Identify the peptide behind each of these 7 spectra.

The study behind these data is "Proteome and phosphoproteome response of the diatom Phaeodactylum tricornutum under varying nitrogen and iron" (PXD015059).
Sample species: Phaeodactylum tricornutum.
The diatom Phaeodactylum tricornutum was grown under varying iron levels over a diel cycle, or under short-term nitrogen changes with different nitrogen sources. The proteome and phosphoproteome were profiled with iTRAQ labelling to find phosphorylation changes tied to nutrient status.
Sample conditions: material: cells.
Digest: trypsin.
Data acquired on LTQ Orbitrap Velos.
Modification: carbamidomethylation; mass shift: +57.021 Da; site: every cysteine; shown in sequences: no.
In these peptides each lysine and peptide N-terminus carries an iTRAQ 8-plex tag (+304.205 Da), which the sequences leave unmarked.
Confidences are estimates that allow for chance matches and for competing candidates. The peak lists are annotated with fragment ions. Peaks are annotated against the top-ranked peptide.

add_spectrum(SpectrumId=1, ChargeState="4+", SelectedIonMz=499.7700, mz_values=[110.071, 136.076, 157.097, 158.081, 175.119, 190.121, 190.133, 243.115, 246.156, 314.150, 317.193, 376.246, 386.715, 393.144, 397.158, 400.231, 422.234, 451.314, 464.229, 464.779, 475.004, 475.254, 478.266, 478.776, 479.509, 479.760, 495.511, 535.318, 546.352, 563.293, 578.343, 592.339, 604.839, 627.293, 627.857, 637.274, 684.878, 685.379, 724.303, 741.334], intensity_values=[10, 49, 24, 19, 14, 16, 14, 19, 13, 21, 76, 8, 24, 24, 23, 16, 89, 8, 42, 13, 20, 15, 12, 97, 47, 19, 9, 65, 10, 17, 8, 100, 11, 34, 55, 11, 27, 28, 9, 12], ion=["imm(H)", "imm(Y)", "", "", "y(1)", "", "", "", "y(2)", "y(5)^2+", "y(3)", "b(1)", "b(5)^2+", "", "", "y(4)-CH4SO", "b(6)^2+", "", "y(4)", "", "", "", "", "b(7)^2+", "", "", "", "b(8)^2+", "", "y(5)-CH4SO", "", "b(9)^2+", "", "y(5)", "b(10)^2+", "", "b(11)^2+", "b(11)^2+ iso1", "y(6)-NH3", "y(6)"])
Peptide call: AATSHAILNANYM[+15.9949]AAR with an M+1 precursor (confidence 99%)
Mods: oxidation on M13 | Calculated mass: 1994.0310 Da | Backbone bonds with an ion: 12 of 15

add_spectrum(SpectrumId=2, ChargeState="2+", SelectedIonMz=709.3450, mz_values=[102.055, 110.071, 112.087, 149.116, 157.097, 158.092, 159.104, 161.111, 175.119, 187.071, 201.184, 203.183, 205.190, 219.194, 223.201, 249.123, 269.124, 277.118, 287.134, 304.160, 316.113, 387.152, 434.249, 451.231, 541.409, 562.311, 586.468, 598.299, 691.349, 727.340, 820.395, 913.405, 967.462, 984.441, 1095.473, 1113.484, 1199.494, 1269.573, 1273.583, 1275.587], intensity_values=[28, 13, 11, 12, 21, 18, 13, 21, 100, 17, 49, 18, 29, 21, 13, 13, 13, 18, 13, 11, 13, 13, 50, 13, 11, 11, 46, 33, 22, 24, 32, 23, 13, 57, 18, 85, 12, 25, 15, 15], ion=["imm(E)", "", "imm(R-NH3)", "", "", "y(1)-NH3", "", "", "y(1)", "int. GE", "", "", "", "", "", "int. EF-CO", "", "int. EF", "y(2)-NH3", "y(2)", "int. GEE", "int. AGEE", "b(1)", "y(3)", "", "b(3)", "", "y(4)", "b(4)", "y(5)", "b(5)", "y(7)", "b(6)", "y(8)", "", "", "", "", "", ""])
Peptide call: EAGEEFFQ[+0.9840]R (confidence 99%)
Mods: deamidation on Q8 | Calculated mass: 1416.6828 Da | Backbone bonds with an ion: 8 of 8

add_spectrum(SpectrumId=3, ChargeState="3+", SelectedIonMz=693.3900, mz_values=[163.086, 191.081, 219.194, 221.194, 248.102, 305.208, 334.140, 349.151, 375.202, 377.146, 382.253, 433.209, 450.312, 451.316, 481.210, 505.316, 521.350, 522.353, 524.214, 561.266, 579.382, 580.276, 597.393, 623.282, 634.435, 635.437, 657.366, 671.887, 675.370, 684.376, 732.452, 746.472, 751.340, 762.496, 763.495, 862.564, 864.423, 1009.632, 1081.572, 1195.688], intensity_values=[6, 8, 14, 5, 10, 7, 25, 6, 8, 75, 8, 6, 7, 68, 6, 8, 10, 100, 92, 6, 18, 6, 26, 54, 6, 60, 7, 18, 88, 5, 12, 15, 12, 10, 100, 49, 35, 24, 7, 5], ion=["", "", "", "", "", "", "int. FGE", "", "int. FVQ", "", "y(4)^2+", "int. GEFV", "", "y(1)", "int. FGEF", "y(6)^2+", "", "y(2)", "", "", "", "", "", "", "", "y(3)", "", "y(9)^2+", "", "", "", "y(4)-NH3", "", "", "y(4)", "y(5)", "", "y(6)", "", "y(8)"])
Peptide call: EGSRFGEFVQLAK with an M+2 precursor (confidence 99%)
Mods: only the fixed ones | Calculated mass: 2075.1625 Da | Backbone bonds with an ion: 8 of 12

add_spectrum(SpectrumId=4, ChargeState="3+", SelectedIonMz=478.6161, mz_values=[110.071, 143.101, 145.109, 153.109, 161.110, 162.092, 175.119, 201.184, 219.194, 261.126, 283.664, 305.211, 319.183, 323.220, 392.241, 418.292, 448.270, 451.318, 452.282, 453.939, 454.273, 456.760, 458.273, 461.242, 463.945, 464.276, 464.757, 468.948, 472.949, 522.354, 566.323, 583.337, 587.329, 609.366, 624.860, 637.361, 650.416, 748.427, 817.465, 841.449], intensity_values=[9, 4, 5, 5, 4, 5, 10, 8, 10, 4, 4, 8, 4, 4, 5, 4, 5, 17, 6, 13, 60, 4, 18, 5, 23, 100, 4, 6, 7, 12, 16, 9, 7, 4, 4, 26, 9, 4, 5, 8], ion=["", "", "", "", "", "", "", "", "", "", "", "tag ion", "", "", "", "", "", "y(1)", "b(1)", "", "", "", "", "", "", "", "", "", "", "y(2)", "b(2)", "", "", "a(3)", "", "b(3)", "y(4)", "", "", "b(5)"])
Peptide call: FNAFGAAK (confidence 99%)
Mods: only the fixed ones | Calculated mass: 1432.8288 Da | Backbone bonds with an ion: 7 of 7 | Specificity: one end was not made by the enzyme

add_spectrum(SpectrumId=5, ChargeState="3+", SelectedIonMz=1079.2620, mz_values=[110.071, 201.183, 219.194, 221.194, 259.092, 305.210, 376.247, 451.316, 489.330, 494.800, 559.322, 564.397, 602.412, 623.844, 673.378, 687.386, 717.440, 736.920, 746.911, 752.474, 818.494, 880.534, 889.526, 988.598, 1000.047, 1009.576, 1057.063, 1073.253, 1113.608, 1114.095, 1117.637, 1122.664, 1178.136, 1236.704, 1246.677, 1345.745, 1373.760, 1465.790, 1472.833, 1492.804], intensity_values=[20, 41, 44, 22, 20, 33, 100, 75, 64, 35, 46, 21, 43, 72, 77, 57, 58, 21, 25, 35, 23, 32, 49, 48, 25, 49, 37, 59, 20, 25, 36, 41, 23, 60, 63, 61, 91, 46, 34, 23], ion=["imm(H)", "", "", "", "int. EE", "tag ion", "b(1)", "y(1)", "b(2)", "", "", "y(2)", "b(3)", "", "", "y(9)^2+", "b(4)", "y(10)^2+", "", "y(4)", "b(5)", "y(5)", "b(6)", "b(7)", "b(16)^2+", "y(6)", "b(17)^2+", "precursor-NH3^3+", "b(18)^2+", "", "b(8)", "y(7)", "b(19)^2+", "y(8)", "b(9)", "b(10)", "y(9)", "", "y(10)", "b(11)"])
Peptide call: ALLDTAVEEVFAAQVHNLEQSTLK with an M+1 precursor (confidence 99%)
Mods: only the fixed ones | Calculated mass: 3233.7757 Da | Backbone bonds with an ion: 20 of 23

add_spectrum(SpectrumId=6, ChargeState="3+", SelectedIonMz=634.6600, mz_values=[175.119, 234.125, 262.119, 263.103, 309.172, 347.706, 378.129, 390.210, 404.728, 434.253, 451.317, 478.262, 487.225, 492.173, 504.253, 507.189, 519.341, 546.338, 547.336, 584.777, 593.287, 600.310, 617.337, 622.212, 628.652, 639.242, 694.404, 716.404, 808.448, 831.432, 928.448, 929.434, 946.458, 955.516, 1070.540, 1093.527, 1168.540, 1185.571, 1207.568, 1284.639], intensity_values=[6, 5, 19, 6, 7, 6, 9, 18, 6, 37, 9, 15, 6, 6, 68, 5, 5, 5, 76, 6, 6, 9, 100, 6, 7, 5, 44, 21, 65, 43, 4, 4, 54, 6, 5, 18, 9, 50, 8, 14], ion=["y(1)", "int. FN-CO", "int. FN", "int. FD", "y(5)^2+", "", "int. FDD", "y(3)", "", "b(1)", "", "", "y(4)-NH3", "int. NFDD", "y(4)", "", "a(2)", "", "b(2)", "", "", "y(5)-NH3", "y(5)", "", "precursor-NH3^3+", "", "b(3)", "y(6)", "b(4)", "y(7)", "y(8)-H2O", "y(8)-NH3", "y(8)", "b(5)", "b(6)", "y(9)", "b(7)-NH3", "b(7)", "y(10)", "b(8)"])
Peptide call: EIFNFDDVLNSQR with an M+1 precursor (confidence 99%)
Mods: only the fixed ones | Calculated mass: 1899.9633 Da | Backbone bonds with an ion: 11 of 12

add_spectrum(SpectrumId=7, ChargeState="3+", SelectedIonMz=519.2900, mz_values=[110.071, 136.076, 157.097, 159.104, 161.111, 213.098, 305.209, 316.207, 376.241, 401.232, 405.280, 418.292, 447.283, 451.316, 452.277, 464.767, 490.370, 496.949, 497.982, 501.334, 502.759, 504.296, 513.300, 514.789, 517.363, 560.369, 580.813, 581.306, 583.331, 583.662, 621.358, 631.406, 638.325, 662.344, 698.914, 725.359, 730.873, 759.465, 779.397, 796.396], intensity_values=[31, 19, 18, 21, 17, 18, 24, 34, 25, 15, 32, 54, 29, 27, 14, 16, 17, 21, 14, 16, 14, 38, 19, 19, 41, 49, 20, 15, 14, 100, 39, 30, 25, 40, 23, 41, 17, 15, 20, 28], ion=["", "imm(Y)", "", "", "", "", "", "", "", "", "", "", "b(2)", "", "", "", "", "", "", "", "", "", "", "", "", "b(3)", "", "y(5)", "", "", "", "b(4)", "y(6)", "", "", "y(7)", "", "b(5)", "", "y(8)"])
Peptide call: AALAQASGYVSGR with an M+1 precursor (confidence 99%)
Mods: only the fixed ones | Calculated mass: 1553.8469 Da | Backbone bonds with an ion: 7 of 12